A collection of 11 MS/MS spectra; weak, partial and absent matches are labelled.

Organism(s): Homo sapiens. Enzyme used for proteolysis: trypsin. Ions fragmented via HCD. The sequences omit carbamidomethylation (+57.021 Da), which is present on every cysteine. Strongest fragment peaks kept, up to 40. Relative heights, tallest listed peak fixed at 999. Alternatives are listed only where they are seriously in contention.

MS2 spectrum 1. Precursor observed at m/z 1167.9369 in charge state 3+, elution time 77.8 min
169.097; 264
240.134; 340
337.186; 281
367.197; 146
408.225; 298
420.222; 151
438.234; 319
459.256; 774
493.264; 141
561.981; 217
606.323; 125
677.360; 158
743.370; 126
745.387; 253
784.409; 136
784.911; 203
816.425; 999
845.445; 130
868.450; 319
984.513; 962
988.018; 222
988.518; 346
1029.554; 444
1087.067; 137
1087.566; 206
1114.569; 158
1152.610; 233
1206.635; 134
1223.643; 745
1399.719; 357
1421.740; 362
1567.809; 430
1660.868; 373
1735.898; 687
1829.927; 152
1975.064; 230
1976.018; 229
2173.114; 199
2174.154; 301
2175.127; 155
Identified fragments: 459.256 -> y4; 1029.554 -> y10; 1399.719 -> y13; 1567.809 -> y15; 784.409 -> y15 2+; 1735.898 -> y17; 868.450 -> y17 2+; 988.018 -> y20 2+; 2173.114 -> y22; 1087.067 -> y22 2+; 1206.635 -> y25 2+; 240.134 -> int. AAP; 337.186 -> int. AAPP; 367.197 -> int. APTP; 408.225 -> int. PAPAA; 438.234 -> int. PAAPT; 784.911 -> y15 2+ isotope; 988.518 -> y20 2+ isotope; 1087.566 -> y22 2+ isotope
Peptide matches:
- [Acetyl]-M[Oxidation]PEAAPPVAPAPAAPTPAAPAPAPSWPLSSSVPSQK | low

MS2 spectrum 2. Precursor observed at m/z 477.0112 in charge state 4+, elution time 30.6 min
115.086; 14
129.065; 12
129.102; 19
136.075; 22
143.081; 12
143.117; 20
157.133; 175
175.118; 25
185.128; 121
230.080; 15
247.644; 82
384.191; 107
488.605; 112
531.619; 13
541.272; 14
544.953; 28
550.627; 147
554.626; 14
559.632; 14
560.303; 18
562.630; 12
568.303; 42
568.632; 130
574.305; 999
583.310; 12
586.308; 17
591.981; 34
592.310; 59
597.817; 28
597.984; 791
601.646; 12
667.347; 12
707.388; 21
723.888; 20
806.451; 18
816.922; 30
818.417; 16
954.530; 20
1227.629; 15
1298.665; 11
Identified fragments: 175.118 -> y1; 247.644 -> y3 2+; 384.191 -> y6 2+; 541.272 -> y9 2+; 597.817 -> y10 2+; 488.605 -> y12 3+; 531.619 -> y13 3+; 550.627 -> y14 3+; 574.305 -> y15 3+; 597.984 -> y16 3+; 185.128 -> b2; 667.347 -> y11-NH3 2+; 723.888 -> y12-NH3 2+; 816.922 -> y14-NH3 2+; 157.133 -> a2; 115.086 -> int. AA-CO; 129.065 -> int. AG; 143.081 -> int. AA; 136.075 -> immonium Y
Peptide matches:
- LAAGELRLGKEGTDRYR | very high
Organism: Homo sapiens

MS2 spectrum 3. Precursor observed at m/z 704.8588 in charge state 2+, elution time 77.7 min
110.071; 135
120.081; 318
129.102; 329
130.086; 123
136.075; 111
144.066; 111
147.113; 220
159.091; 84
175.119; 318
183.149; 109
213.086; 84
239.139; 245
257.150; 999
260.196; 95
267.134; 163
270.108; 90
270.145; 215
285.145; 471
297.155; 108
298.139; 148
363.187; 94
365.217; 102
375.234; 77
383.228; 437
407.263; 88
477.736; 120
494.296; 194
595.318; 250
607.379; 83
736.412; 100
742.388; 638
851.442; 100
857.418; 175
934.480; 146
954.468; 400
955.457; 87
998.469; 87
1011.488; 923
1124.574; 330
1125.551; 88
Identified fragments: 175.119 -> y1; 375.234 -> y3; 595.318 -> y5; 742.388 -> y6; 857.418 -> y7; 954.468 -> y8; 477.736 -> y8 2+; 1011.488 -> y9; 1124.574 -> y10; 285.145 -> b2; 363.187 -> y6-NH3 2+; 267.134 -> b2-H2O; 144.066 -> a1; 257.150 -> a2; 213.086 -> int. PD; 270.108 -> int. GPD; 120.081 -> immonium F; 136.075 -> immonium Y
Peptide matches:
- [Acetyl]-ELLGPDFGYVTR | very high
Organism: Homo sapiens

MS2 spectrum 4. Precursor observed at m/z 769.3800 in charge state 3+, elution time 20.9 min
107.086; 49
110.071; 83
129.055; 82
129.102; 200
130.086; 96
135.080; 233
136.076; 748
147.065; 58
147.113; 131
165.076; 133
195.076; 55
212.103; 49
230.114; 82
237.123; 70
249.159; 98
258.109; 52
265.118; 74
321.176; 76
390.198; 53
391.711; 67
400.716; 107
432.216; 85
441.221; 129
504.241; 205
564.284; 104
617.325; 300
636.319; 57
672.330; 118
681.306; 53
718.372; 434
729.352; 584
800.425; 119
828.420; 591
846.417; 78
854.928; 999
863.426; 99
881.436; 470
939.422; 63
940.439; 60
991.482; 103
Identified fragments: 147.113 -> y1; 129.102 -> y1-H2O; 130.086 -> y1-NH3; 846.417 -> y15-NH3 2+; 136.076 -> immonium Y
Peptide matches:
- N[Deamidated]YYRLRTEGDGVYTLNDKK | very low
- NYYRLRTEGDGVYTLN[Deamidated]DKK | very low

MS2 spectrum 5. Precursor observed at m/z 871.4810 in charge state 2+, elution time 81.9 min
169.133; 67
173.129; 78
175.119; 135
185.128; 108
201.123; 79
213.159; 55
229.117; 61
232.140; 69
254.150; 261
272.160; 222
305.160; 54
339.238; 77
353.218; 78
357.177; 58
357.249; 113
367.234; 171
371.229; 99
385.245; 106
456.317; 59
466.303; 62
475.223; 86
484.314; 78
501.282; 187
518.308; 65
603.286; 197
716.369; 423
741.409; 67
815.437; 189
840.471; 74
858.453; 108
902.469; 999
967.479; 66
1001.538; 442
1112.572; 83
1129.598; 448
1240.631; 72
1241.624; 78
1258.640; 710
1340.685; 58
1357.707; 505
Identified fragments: 175.119 -> y1; 232.140 -> y2; 475.223 -> y4; 603.286 -> y5; 716.369 -> y6; 815.437 -> y7; 902.469 -> y8; 1001.538 -> y9; 1129.598 -> y10; 1258.640 -> y11; 1357.707 -> y12; 185.128 -> b2; 272.160 -> b3; 385.245 -> b4; 484.314 -> b5; 741.409 -> b7; 1112.572 -> y10-NH3; 1240.631 -> y11-H2O; 1241.624 -> y11-NH3; 1340.685 -> y12-NH3; 254.150 -> b3-H2O; 367.234 -> b4-H2O; 466.303 -> b5-H2O; 357.249 -> a4; 456.317 -> a5; 173.129 -> int. SI-CO; 201.123 -> int. SI; 213.159 -> int. IV; 229.117 -> int. VE; 357.177 -> int. VEQ; 371.229 -> int. ASIV
Peptide matches:
- LASIVEQVSVLQNQ[Deamidated]GR | low
- LASIVEQVSVLQN[Deamidated]QGR | very low
Organism: Homo sapiens

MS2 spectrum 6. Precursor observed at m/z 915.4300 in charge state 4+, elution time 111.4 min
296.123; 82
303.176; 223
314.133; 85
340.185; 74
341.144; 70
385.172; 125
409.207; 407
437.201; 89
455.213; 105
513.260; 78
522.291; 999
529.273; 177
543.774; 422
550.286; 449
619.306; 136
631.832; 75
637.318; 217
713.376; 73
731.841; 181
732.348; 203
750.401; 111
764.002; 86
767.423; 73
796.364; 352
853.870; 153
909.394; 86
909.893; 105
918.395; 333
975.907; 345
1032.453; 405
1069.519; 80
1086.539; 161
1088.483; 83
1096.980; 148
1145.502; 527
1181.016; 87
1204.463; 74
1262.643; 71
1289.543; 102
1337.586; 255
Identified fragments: 303.176 -> y2; 529.273 -> y4; 1086.539 -> y8; 543.774 -> y8 2+; 731.841 -> y12 2+; 796.364 -> y13 2+; 853.870 -> y14 2+; 918.395 -> y15 2+; 975.907 -> y16 2+; 1032.453 -> y17 2+; 1096.980 -> y18 2+; 1145.502 -> y19 2+; 764.002 -> y19 3+; 1181.016 -> y20 2+; 1337.586 -> y23 2+; 1069.519 -> y8-NH3; 909.394 -> y15-H2O 2+; 909.893 -> y15-NH3 2+; 296.123 -> int. PSE-H2O; 314.133 -> int. PSE; 340.185 -> int. PEL; 385.172 -> int. PSEA; 455.213 -> int. PELD; 732.348 -> y12 2+ isotope
Peptide matches:
- [Acetyl]-QEMLLSLKPSEAPELDEDEGFGDWSQRPEQR | high
Organism: Homo sapiens

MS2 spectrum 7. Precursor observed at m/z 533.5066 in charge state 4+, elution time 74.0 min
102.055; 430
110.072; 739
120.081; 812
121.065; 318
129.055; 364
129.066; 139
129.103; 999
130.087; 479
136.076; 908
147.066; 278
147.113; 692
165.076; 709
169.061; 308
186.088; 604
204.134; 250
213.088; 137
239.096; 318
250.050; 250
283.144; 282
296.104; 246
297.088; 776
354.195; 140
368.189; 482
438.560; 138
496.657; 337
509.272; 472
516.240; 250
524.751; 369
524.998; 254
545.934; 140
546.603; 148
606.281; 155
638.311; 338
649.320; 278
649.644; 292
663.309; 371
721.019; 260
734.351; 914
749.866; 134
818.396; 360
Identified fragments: 147.113 -> y1; 204.134 -> y2; 509.272 -> y5; 638.311 -> y6; 368.189 -> y7 2+; 749.866 -> y13 2+; 818.396 -> y14 2+; 545.934 -> y14 3+; 649.320 -> y16 3+; 186.088 -> b2; 129.103 -> y1-H2O; 130.087 -> y1-NH3; 169.061 -> b2-NH3; 102.055 -> immonium E; 110.072 -> immonium H; 120.081 -> immonium F; 136.076 -> immonium Y
Peptide matches:
- GQYFHSRDYKNPEGFTGK | high
Organism: Homo sapiens

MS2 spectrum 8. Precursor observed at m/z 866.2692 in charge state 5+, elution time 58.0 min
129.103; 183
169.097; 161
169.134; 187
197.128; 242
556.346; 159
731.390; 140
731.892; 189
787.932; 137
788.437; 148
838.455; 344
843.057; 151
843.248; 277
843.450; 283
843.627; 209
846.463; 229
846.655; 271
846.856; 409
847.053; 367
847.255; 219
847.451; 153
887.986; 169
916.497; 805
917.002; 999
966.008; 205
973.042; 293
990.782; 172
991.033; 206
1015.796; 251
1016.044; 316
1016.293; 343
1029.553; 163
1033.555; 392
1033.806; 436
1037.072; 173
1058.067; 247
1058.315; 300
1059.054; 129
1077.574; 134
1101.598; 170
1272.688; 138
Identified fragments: 556.346 -> y5; 731.390 -> y13 2+; 787.932 -> y14 2+; 838.455 -> y15 2+; 887.986 -> y16 2+; 916.497 -> y17 2+; 973.042 -> y18 2+; 1037.072 -> y19 2+; 197.128 -> b2; 129.103 -> y1-H2O; 169.134 -> a2; 731.892 -> y13 2+ isotope; 788.437 -> y14 2+ isotope; 917.002 -> y17 2+ isotope
Peptide matches:
- VPATTLYAHFEQANIKTQLQQLGVTLSMTRTELSPAQIK | low

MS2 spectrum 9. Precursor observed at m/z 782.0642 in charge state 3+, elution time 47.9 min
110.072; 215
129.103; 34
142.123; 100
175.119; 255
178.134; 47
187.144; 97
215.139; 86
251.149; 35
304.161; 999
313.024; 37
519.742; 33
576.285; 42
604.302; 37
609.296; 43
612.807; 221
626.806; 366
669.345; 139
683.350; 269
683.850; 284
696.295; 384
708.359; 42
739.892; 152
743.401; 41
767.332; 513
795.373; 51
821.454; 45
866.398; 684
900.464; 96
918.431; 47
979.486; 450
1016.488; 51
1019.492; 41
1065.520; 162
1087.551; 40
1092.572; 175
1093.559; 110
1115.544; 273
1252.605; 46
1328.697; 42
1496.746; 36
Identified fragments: 175.119 -> y1; 304.161 -> y2; 696.295 -> y6; 767.332 -> y7; 866.398 -> y8; 979.486 -> y9; 1092.572 -> y10; 1328.697 -> y12; 900.464 -> y15 2+; 1065.520 -> y18 2+; 215.139 -> b2; 1016.488 -> b8; 1115.544 -> b9; 1252.605 -> b10; 626.806 -> b10 2+; 683.350 -> b11 2+; 739.892 -> b12 2+; 187.144 -> a2; 1087.551 -> a9; 251.149 -> int. HL; 110.072 -> immonium H; 683.850 -> b11 2+ isotope
Peptide matches:
- LTSQDWERVHLIVAGGYDER | very high
Organism: Homo sapiens

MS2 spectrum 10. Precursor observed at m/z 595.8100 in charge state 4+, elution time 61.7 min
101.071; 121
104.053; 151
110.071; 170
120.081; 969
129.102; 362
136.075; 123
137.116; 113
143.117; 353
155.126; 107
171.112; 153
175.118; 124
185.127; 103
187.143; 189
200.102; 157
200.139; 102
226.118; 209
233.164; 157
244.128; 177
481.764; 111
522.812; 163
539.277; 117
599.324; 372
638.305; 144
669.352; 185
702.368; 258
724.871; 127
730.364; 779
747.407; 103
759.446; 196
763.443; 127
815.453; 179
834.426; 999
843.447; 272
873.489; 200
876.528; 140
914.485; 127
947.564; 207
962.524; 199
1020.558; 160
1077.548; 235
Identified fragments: 175.118 -> y1; 638.305 -> y5; 834.426 -> y7; 962.524 -> y8; 481.764 -> y8 2+; 1077.548 -> y9; 539.277 -> y9 2+; 669.352 -> y11 2+; 599.324 -> b6; 730.364 -> b7; 843.447 -> b8; 914.485 -> b9; 724.871 -> y12-H2O 2+; 702.368 -> a7; 815.453 -> a8; 185.127 -> int. LA; 244.128 -> int. DK; 104.053 -> immonium M; 120.081 -> immonium F
Peptide matches:
- SRINAGMLAQ[Deamidated]FIDKPVCFVGR | high
- SRINAGMLAQFIDKPVCFVGR isolated at M+1 | very low
Organism: Homo sapiens

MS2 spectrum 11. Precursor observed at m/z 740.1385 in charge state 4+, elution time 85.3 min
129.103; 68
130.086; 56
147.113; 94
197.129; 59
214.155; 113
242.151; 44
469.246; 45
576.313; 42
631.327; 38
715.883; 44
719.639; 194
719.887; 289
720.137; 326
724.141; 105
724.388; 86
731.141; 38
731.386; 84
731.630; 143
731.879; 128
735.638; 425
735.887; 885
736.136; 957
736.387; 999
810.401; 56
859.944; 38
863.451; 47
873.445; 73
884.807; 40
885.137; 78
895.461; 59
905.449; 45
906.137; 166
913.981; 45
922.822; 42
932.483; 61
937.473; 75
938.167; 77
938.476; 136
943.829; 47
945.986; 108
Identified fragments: 147.113 -> y1; 810.401 -> y13 2+; 859.944 -> y14 2+; 895.461 -> y15 2+; 945.986 -> y16 2+; 906.137 -> y23 3+; 943.829 -> y24 3+; 242.151 -> b2; 129.103 -> y1-H2O; 130.086 -> y1-NH3; 913.981 -> y16-CH4SO 2+; 937.473 -> b8-NH3; 469.246 -> b8-NH3 2+; 214.155 -> a2; 724.141 -> prec-CH4SO 4+; 735.638 -> prec-H2O 4+; 735.887 -> prec-NH3 4+; 724.388 -> prec-CH4SO 4+ isotope; 736.136 -> prec-NH3 4+ isotope; 736.387 -> prec-NH3 4+ 2nd isotope
Peptide matches:
- QLVAREQEITAVQARM[Oxidation]QASYREHVK | high
Organism: Homo sapiens